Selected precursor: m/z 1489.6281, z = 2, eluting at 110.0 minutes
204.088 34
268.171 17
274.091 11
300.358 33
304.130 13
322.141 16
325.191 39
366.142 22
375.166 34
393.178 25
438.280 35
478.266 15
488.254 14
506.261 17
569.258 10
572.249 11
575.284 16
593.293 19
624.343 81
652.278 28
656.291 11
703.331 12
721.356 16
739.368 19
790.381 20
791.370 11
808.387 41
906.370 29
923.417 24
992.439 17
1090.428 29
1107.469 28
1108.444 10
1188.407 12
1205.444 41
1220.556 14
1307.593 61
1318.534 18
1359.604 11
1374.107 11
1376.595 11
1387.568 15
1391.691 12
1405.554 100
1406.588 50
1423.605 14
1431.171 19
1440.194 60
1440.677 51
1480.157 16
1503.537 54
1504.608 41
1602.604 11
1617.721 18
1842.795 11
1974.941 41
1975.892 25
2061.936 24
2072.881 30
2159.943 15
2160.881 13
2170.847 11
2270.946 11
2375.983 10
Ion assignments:
| m/z | ion |
|---|---|
| 268.171 | y2 |
| 325.191 | y3 |
| 438.280 | y4 |
| 624.343 | y6 |
| 739.368 | y7 |
| 906.370 | y8 |
| 1188.407 | y10 |
| 1503.537 | y13 |
| 1602.604 | y14 |
| 2170.847 | y19 |
| 322.141 | b3 |
| 393.178 | b4 |
| 506.261 | b5 |
| 593.293 | b6 |
| 721.356 | b7 |
| 808.387 | b8 |
| 2072.881 | b19 |
| 923.417 | y9-H3PO4 |
| 1090.428 | y10-H3PO4 |
| 1205.444 | y11-H3PO4 |
| 1318.534 | y12-H3PO4 |
| 1405.554 | y13-H3PO4 |
| 1504.608 | y14-H3PO4 |
| 1617.721 | y15-H3PO4 |
| 2159.943 | y20-H3PO4 |
| 304.130 | b3-H2O |
| 375.166 | b4-H2O |
| 488.254 | b5-H2O |
| 575.284 | b6-H2O |
| 790.381 | b8-H2O |
| 791.370 | b8-NH3 |
| 1359.604 | b13-NH3 |
| 478.266 | a5 |
| 569.258 | internal PDENL |
Match: GYTALSQSPDENLVSLDS(ph)DS(ph)DGELGSR(+6), probability 99%
Calculated monoisotopic mass: 2977.2210 Da
Intensity explained: 57%
Cleavages seen: 15 of 26
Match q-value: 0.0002

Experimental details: Sample organism: Homo sapiens. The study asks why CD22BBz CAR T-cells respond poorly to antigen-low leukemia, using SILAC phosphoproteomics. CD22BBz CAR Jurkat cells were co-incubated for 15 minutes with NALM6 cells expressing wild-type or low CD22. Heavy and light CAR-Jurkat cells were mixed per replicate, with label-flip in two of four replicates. Protease used: trypsin. Which instrument and fragmentation? Q Exactive HF-X and HCD.